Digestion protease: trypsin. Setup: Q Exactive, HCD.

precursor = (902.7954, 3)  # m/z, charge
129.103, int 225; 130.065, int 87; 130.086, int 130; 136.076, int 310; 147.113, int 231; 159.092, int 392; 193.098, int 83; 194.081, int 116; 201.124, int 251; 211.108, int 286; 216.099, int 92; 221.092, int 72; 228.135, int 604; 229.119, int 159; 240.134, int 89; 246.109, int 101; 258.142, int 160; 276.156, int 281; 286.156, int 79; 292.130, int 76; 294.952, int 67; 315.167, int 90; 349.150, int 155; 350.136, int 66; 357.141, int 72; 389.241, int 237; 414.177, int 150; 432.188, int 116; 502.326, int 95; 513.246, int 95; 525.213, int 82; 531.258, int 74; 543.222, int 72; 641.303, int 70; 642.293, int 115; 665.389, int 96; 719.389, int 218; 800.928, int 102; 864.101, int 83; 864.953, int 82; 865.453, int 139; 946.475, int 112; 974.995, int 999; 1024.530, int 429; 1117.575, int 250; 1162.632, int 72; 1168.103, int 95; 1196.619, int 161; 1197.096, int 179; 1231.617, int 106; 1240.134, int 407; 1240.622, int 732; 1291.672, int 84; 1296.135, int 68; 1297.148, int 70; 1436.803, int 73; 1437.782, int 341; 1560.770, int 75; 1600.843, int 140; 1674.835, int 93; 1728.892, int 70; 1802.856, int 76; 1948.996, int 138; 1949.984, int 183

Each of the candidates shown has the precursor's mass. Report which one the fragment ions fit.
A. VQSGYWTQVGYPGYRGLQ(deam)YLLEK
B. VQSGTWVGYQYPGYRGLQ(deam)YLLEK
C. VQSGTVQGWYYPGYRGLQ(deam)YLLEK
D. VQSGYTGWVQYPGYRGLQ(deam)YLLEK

Option B.

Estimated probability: 90%
Ions assigned: [(974.995, "y16++"), (228.135, "b2"), (1024.530, "y17++"), (1240.134, "y21++"), (159.092, "imm. W"), (1437.782, "y12"), (136.076, "imm. Y"), (211.108, "b2-NH3"), (276.156, "y2"), (1117.575, "y18++"), (389.241, "y3"), (147.113, "y1"), (129.103, "y1-H2O"), (719.389, "y12++"), (1949.984, "y16 iso1"), (1196.619, "y20++"), (258.142, "y2-H2O"), (349.150, "internal-GYQ"), (1600.843, "y13"), (865.453, "y14++ iso1"), (1948.996, "y16"), (130.086, "y1-NH3"), (432.188, "internal-SGTW"), (642.293, "b6-NH3"), (946.475, "y15++"), (1231.617, "y21-NH3++"), (800.928, "y13++"), (246.109, "internal-SGT"), (665.389, "y5"), (502.326, "y4"), (1168.103, "y19++"), (216.099, "internal-QS"), (315.167, "b3"), (193.098, "internal-GY-CO"), (864.953, "y14++"), (286.156, "internal-WV"), (292.130, "internal-YQ"), (221.092, "internal-GY"), (641.303, "b6-H2O"), (1728.892, "y14")]